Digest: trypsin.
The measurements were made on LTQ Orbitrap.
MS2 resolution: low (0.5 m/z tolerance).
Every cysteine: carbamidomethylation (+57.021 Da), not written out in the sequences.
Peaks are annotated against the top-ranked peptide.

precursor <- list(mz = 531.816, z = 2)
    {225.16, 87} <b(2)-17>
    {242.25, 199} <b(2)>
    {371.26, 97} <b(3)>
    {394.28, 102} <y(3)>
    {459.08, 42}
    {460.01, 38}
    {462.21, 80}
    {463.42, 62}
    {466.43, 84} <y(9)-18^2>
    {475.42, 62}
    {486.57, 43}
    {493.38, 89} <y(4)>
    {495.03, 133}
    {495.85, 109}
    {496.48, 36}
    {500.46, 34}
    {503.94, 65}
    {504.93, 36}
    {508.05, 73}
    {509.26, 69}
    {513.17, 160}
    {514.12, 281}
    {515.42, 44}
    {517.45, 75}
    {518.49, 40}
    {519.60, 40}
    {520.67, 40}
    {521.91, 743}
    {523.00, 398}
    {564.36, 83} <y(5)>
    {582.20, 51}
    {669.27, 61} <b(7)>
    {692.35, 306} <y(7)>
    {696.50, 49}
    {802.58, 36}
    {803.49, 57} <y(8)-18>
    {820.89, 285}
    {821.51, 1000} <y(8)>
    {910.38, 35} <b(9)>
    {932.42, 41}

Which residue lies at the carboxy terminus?
Lysine (K).

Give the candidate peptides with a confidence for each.
IQEGAAVLQK[Label:13C(6)] (prob. 0.99)

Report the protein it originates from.
ADP-ribosylation factor 4 (Arf4, P61750), residues 100 to 109.

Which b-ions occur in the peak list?
b2, b3, b7 and b9.

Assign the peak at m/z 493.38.
The ion observed at m/z 493.38 is y(4). It represents the last 4 residues (VLQK), charge 1+.